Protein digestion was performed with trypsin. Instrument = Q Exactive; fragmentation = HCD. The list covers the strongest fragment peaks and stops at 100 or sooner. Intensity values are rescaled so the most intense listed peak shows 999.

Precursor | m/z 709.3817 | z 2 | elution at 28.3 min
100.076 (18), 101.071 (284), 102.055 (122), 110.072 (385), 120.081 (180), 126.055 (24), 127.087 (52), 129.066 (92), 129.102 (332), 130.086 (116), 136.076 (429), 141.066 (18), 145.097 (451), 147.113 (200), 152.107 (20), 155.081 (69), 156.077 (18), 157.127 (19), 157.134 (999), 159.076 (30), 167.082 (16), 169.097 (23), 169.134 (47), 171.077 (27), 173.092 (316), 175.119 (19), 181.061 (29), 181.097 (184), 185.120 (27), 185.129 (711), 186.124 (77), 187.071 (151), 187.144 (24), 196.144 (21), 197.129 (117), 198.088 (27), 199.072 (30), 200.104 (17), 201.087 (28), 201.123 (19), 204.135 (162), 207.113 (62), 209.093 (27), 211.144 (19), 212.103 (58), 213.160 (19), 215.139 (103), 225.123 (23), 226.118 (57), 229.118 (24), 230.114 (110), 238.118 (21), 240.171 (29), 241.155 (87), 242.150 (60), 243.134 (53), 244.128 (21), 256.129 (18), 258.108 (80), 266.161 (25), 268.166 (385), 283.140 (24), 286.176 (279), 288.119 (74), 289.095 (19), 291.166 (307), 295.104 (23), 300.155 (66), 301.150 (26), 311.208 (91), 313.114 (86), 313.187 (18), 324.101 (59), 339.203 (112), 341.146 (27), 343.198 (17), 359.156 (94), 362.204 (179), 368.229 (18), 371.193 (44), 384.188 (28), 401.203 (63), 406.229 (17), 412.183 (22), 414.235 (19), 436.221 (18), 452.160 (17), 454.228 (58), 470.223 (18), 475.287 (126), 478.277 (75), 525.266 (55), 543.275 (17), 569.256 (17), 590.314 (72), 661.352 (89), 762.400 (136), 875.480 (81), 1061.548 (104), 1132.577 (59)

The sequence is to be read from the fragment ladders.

Taking the precursor at m/z 709.3817 with its charge of 2+, we get a neutral mass of 1416.749 Da.

Beginning at water plus a proton (19.018), read the y ions from the C-terminus:
y1 147.113: +128.095 = K
y2 204.135: +57.022 = G
y3 291.166: +87.031 = S
y4 362.204: +71.038 = A
y5 475.287: +113.083 = L/I
y6 590.314: +115.027 = D
y7 661.352: +71.038 = A
y8 762.400: +101.048 = T
y9 875.480: +113.080 = L/I
y ion 1061.548: +186.068 = a gap, perhaps W, or A + D, or E + G
y ion 1132.577: +71.029 = A
Delta mass, final y ion to intact peptide (MH+): 285.18 = residues left unassigned

b series, read from the N-terminus, starting from a proton (1.007):
b2 185.129: +184.122 = a gap, perhaps A + L/I
b3 286.176: +101.047 = T
b ion 414.235: +128.059 = a gap, perhaps Q, or A + G
b ion 543.275: +129.040 = E

From b 414.235, y 1061.548 and the neutral mass: 57.02 = G

From these steps alone: [gap 184.122]TAGELTADLASGK. Each L may be isoleucine.

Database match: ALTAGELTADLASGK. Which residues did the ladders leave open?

The gap of 184.122 is AL, calculated 184.121.
Whole peptide: calculated 1416.746 Da, measured 1416.749.

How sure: 99%
Labelled peaks: 101.071 internal-AG-CO, 102.055 immonium E, 129.066 internal-AG, 129.102 y1-H2O, 130.086 y1-NH3, 141.066 internal-AS-H2O, 145.097 internal-TA-CO, 147.113 y1, 155.081 internal-TA-H2O, 157.134 a2, 159.076 internal-AS, 173.092 internal-TA, 185.129 b2, 186.124 y2-H2O, 187.071 internal-GE, 187.144 internal-LT-CO, 197.129 internal-LT-H2O, 201.123 internal-DL-CO, 204.135 y2, 212.103 internal-TAG-H2O, 215.139 internal-LT, 225.123 internal-EL-H2O, 229.118 internal-DL, 230.114 internal-TAG, 243.134 internal-EL, 258.108 internal-AGE, 268.166 b3-H2O, 286.176 b3, 288.119 internal-TAD, 291.166 y3, 300.155 internal-GEL, 339.203 b4-H2O, 343.198 internal-LTAG, 359.156 internal-TAGE, 362.204 y4, 371.193 internal-AGEL, 401.203 internal-GELT, 414.235 b5, 475.287 y5, 525.266 b6-H2O, 543.275 b6, 590.314 y6, 661.352 y7, 762.400 y8, 875.480 y9, 1061.548 y11, 1132.577 y12